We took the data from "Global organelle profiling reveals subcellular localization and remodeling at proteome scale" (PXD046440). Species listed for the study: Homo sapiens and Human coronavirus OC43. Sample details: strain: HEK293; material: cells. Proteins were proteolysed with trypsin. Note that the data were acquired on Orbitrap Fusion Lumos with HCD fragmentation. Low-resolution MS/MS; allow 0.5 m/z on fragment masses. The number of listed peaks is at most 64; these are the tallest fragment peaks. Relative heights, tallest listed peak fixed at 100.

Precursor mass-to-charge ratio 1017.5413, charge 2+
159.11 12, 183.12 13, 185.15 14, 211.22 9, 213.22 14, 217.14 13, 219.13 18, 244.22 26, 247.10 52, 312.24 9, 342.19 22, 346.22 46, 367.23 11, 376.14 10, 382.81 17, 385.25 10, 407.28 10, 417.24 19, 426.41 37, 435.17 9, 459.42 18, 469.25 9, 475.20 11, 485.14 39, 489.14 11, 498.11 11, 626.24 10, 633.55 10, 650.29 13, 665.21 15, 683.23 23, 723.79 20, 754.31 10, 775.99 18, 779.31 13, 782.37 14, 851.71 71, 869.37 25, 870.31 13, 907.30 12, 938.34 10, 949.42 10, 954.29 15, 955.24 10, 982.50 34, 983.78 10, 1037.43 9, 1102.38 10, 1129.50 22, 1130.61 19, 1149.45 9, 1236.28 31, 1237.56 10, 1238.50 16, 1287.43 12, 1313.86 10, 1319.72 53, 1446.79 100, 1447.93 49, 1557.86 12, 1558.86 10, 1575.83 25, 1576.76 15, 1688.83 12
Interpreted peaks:
650.29 → y5
779.31 → y6 +E
1446.79 → y12
1575.83 → y13 +E
1688.83 → y14 +I
247.10 → b2 +FV
346.22 → b3 +V
459.42 → b4 +I
219.13 → a2
1447.93 → y12 isotope
1576.76 → y13 isotope
Top hit: FVVIEPISELQEFENIK
Est. probability: 0.99
Modifications: none
Theoretical neutral mass: 2033.0721 Da
Precursor error: -2.0 ppm
Bonds covered: 6 of 16
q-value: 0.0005
Protein: Zinc finger protein 40 (HIVEP1, P15822)
Measured neutral mass: 2033.068 Da